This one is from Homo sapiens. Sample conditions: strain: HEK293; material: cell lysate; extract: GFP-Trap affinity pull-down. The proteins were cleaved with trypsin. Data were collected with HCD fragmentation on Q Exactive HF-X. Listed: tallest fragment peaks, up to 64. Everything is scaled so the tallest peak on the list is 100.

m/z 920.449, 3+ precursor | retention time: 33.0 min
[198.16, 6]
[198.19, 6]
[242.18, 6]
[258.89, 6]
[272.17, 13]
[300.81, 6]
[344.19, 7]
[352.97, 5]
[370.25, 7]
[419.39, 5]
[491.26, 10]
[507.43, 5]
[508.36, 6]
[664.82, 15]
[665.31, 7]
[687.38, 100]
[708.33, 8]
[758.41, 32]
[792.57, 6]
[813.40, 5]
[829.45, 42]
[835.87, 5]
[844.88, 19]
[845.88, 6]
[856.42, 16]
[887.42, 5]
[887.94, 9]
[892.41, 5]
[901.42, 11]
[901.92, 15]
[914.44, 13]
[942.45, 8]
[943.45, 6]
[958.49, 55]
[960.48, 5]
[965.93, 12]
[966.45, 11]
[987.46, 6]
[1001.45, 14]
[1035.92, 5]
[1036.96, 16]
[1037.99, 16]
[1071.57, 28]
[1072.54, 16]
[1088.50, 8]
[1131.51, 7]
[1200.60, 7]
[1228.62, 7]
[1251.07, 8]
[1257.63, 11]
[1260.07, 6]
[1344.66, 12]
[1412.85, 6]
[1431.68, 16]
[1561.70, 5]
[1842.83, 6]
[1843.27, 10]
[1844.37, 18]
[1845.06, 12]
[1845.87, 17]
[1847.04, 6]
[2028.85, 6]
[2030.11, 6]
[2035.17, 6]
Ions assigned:
mz,ion
242.18,b(2)
344.19,y(7)++
370.25,b(3)
491.26,y(5)
664.82,b(11)++
687.38,y(7)
708.33,b(12)++
758.41,y(8)
813.40,b(7)
829.45,y(9)
835.87,b(15)-H2O++
844.88,b(15)++
892.41,b(16)-H2O++
901.42,b(16)++
901.92,b(16)++ iso1
914.44,prec-H2O+++
942.45,b(8)
958.49,y(10)
965.93,b(17)++
1001.45,b(18)++
1036.96,b(19)++
1071.57,y(11)
1131.51,y(22)++
1200.60,y(12)
1251.07,y(24)-NH3++
1257.63,y(13)
1344.66,y(14)
1431.68,y(15)
Candidate: KIQQGEEEEKESSGEIEAAPVTGTGR
Assignment confidence: very high, 99%
Molecular formula: C113H187N33O47 | Intensity explained: 63% | Cleavages seen: 15 of 25 | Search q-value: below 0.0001 | Protein's organism: Homo sapiens | Order not shown by the fragments: K1-I2, G5-E7, E9-E11, P20-V21, T22-R26